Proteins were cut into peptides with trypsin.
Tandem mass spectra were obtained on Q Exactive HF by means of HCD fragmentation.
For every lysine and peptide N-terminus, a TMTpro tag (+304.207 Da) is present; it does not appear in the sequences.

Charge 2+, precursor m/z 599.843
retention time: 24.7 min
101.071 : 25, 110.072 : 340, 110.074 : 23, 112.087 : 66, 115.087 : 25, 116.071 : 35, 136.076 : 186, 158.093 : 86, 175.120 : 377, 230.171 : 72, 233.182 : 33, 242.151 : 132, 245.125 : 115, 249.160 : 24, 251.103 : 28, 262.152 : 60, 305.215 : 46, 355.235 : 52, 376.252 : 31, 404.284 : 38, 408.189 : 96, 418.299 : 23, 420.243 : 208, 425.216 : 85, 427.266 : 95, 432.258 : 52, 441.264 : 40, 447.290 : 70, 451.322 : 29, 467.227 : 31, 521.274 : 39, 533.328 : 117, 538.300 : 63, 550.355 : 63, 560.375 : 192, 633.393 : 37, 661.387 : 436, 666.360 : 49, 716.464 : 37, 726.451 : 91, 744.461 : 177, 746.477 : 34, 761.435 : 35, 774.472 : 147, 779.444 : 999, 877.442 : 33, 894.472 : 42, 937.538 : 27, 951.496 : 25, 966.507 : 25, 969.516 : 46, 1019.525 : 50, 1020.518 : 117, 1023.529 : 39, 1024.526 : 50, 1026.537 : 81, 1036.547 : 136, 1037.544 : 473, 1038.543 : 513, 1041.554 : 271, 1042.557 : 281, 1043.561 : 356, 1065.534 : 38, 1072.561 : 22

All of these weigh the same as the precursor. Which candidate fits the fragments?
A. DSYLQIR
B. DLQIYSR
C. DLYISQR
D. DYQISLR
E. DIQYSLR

Answer B: DLQIYSR. The b and y ions that match come to 3 for A, 11 for B, 5 for C, 3 for D and 7 for E.

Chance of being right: 0.99
Marked peaks:
101.071: imm. Q
112.087: imm. R-NH3
136.076: imm. Y
158.093: y1-NH3
175.120: y1
242.151: int LQ
245.125: y2-NH3
251.103: int YS
262.152: y2
305.215: intact tag
355.235: int LQI
408.189: y3-NH3
420.243: b1
425.216: y3
521.274: y4-NH3
533.328: b2
538.300: y4
633.393: a3
661.387: b3
666.360: y5
746.477: a4
761.435: y6-H2O
774.472: b4
779.444: y6
937.538: b5